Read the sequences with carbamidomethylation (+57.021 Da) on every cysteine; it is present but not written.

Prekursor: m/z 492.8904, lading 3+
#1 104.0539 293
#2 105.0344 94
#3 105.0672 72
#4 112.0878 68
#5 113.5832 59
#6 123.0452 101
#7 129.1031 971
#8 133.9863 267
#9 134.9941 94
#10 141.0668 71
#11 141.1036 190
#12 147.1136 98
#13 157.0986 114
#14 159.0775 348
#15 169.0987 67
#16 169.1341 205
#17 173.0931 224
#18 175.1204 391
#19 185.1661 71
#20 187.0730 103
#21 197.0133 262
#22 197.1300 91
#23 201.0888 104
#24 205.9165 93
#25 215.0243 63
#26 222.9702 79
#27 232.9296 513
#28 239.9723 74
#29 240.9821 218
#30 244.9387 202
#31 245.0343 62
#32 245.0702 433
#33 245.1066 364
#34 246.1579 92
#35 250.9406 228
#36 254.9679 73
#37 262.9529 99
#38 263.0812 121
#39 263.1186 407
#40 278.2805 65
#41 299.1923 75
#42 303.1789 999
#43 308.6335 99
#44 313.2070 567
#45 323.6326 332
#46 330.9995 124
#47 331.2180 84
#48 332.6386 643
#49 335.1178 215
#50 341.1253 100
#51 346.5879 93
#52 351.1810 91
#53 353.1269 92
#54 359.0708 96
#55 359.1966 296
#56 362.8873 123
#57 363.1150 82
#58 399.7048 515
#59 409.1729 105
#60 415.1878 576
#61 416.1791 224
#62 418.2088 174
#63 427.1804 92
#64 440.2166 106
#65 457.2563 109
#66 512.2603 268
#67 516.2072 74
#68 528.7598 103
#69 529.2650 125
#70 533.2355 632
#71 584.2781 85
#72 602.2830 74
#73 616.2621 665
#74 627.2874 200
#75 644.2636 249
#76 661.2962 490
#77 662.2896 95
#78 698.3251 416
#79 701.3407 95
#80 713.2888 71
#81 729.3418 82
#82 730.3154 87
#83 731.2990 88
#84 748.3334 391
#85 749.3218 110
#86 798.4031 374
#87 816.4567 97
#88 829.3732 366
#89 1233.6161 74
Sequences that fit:
- AEKDGDISQDDQR: 99%
PTMs: none
Chemical formula: C57H93N19O27
Mass error: +0.4 ppm
Matched intensity: 27%
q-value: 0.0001
Measured neutral mass: 1475.649 Da
Order not fixed by the main ion series: A1-E2, K3-D6
Fragment assignments:
112.0878 imm R-NH3
173.0931 a2
175.1204 y1
201.0888 b2
303.1789 y2
308.6335 b6(2+)
416.1791 internal KDGD
418.2088 y3
427.1804 b4-NH3
516.2072 y4-NH3
533.2355 y4
616.2621 b6
644.2636 y5-NH3
661.2962 y5
729.3418 b7
730.3154 y6-H2O
731.2990 y6-NH3
748.3334 y6

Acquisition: The protein sample was treated with trypsin for digestion. Run on Q Exactive.